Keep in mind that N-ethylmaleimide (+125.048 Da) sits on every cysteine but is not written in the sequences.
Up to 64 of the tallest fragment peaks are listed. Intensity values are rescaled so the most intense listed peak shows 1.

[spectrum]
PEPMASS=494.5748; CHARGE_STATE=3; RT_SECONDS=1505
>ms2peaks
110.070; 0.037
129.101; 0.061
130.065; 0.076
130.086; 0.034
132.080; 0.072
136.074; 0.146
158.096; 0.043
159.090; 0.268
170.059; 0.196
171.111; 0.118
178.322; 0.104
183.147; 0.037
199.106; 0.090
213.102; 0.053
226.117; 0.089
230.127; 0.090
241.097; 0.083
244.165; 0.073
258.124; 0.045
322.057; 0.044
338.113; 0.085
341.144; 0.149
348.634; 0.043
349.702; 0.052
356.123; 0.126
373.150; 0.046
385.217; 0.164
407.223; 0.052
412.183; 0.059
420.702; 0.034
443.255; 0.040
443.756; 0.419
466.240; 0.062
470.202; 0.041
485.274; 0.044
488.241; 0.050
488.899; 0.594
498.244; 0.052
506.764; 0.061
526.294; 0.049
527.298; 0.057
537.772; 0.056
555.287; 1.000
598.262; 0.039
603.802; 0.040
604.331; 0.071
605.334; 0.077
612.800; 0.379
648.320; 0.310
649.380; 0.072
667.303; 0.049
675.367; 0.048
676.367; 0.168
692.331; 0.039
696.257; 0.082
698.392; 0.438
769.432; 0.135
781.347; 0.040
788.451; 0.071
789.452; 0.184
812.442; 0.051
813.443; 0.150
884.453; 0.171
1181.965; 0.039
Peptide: WADPQDAPGRGPSK (99%)
Mods: none
Molecular formula: C64H96N20O21
Calculated mass: 1480.7059 Da
Matched intensity: 58%
Bonds covered: 7 of 13
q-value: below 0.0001
Order not fixed by the main ion series: P8-K14
Peak assignments:
y(7): 698.39
y(7)^2: 349.70
y(8): 769.43
y(8)^2: 385.22
y(9): 884.45
y(10)^2: 506.76
y(11)^2: 555.29
y(12)^2: 612.80
y(13)^2: 648.32
b(2): 258.12
b(3): 373.15
b(4): 470.20
b(5): 598.26
y(1)-H2O: 129.10
y(1)-NH3: 130.09
y(5)-NH3: 527.30
y(10)-NH3^2: 498.24
y(12)-H2O^2: 603.80
b(6)-NH3: 696.26
a(2): 230.13
precursor-NH3^3: 488.90
PQ internal: 226.12
DPQ internal: 341.14
ADPQ internal: 412.18
immonium W: 159.09

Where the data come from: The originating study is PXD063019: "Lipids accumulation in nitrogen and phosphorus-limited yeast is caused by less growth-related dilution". Species listed for the study: Yarrowia lipolytica and Rhodotorula toruloides. Experimental condition: strain: IFO0880; material: cells; method: label-free data-dependent acquisition, Orbitrap Fusion Lumos. Enzyme: trypsin. Fragmentation was carried out by HCD.